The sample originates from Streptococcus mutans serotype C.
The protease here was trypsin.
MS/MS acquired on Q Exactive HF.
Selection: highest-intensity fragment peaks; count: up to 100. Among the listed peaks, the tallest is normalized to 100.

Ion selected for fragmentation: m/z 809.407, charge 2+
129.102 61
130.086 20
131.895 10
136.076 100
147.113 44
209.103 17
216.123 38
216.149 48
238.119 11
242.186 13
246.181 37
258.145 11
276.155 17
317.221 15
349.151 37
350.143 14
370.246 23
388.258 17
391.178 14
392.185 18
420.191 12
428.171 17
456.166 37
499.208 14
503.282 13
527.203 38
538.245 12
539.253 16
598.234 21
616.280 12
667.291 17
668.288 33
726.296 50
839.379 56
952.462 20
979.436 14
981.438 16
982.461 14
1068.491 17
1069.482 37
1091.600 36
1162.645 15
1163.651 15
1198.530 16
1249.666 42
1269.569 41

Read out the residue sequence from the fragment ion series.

Neutral precursor mass: 1616.799 Da, from m/z 809.407 at charge 2+.

y series, C-terminal residue first, counted from water plus a proton (19.018):
y1 147.113: +128.095 = K
y2 246.181: +99.068 = V
y3 317.221: +71.040 = A
y4 388.258: +71.037 = A
y5 503.282: +115.024 = D
y? 1091.600: +588.318 = a gap of unknown composition
y? 1162.645: +71.045 = A
Delta mass, final y ion to intact peptide (MH+): 455.16 = a gap of unknown composition

The b ions, taken from the N-terminus, build up from a proton (1.007):
b? 456.166: +455.159 = a gap of unknown composition
b? 527.203: +71.037 = A
b? 598.234: +71.031 = A
b? 726.296: +128.062 = Q
b? 839.379: +113.083 = L/I
b? 952.462: +113.083 = L/I

The complement of y 503.282 lies 163.07 from b 952.462: Y

What the steps support is <gap 455.159>AAQLLYDAAVK; they leave the rest open. L = Leu or Ile.

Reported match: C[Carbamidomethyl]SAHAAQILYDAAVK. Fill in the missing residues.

The gap of 455.159 is C[Carbamidomethyl]SAH, calculated 455.159.
Calculated mass 1616.798 Da; observed 1616.799 Da.

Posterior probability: 0.99
Peak annotations:
129.102	y(1)-18
130.086	y(1)-17
136.076	Y immonium
147.113	y(1)
209.103	AH internal
246.181	y(2)
317.221	y(3)
370.246	y(4)-18
388.258	y(4)
420.191	b(8)(2+)
428.171	a(4)
456.166	b(4)
499.208	a(5)
503.282	y(5)
527.203	b(5)
598.234	b(6)
726.296	b(7)
839.379	b(8)
952.462	b(9)
1091.600	y(10)
1162.645	y(11)
1163.651	y(11) isotope